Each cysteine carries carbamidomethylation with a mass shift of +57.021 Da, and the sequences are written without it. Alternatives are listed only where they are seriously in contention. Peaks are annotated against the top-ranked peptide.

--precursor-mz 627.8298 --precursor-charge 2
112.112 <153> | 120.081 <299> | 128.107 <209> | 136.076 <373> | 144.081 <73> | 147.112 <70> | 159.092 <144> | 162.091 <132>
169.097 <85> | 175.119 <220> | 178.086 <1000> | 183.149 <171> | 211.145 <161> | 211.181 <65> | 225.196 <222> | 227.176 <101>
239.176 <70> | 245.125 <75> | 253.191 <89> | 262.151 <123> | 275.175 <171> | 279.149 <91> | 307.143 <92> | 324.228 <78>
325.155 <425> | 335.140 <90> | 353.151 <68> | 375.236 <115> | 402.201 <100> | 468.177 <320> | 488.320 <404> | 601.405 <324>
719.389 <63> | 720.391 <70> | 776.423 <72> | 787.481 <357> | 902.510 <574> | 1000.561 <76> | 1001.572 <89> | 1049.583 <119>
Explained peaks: {"178.086": "a1", "902.510": "y7", "325.155": "a2", "488.320": "y4", "136.076": "imm. Y", "787.481": "y6", "601.405": "y5", "468.177": "b3", "120.081": "imm. F", "175.119": "y1", "159.092": "imm. W", "262.151": "y2", "1049.583": "y8", "375.236": "y3", "227.176": "internal IL", "335.140": "b2-H2O", "245.125": "y2-NH3", "353.151": "b2"}
Peptide call: [Acetyl]-YFDWILISR, probable, 85%
Modifications: acetylation on the N-terminus
Elemental formula: C62H87N13O15
Bonds covered: 8 of 8
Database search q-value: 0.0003
Measured neutral mass: 1253.645 Da
Order taken from the database: none

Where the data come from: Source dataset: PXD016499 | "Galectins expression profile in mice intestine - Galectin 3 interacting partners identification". Sample: Mus musculus. Conditions of this sample: strain: C57BL/6; material: jejunum enterocytes. The proteins had been digested by trypsin. Tandem mass spectra were obtained by HCD.